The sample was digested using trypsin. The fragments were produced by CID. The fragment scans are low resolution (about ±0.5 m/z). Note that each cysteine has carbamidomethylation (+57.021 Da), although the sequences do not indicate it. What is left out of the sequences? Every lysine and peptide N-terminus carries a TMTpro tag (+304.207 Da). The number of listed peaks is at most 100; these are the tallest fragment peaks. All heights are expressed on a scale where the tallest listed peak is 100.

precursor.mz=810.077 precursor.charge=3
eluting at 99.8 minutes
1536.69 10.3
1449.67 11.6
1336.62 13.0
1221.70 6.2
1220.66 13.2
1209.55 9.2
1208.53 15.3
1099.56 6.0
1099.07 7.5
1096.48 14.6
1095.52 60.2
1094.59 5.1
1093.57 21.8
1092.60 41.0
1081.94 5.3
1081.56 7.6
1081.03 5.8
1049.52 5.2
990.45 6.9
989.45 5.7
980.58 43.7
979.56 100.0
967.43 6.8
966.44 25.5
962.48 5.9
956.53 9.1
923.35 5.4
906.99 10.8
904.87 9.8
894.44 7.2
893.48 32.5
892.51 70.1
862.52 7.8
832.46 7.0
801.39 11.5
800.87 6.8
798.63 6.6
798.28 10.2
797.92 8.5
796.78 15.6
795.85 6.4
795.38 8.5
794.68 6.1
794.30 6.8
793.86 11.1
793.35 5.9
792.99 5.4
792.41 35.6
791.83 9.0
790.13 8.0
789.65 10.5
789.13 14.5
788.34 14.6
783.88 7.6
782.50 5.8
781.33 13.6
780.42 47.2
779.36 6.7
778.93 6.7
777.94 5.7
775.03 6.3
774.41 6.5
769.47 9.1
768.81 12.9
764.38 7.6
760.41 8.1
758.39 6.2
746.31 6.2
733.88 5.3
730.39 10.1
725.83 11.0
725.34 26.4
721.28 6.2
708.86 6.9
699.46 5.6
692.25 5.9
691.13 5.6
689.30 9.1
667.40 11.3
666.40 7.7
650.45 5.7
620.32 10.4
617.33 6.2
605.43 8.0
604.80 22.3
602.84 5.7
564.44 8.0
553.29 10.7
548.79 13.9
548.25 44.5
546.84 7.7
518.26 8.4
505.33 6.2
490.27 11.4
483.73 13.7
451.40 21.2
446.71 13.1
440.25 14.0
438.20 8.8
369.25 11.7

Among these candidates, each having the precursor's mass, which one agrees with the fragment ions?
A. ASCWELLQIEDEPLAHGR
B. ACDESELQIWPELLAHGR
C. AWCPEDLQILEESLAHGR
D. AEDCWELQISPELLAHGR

D, i.e. AEDCWELQISPELLAHGR.

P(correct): 0.99
What each peak is: [(979.56, "y_9"), (892.51, "y_8"), (1095.52, "b_6"), (780.42, "b_4"), (548.25, "b_6++"), (980.58, "y_9 iso1"), (1092.60, "y_10"), (893.48, "y_8 iso1"), (725.34, "b_9++"), (966.44, "b_5"), (604.80, "b_7++"), (1093.57, "y_10 iso1"), (1208.53, "b_7"), (1096.48, "b_6 iso1"), (440.25, "y_4"), (781.33, "b_4 iso1"), (1220.66, "y_11"), (1336.62, "b_8"), (768.81, "b_10++"), (369.25, "y_3"), (1449.67, "b_9"), (490.27, "y_9++"), (667.40, "y_12++"), (553.29, "y_5"), (620.32, "b_3"), (1536.69, "b_10"), (904.87, "y_15++"), (1209.55, "b_7 iso1"), (795.38, "y_7"), (666.40, "y_6"), (546.84, "y_10++"), (1099.07, "b_16++"), (967.43, "b_5 iso1"), (1221.70, "y_11 iso1"), (505.33, "b_2")]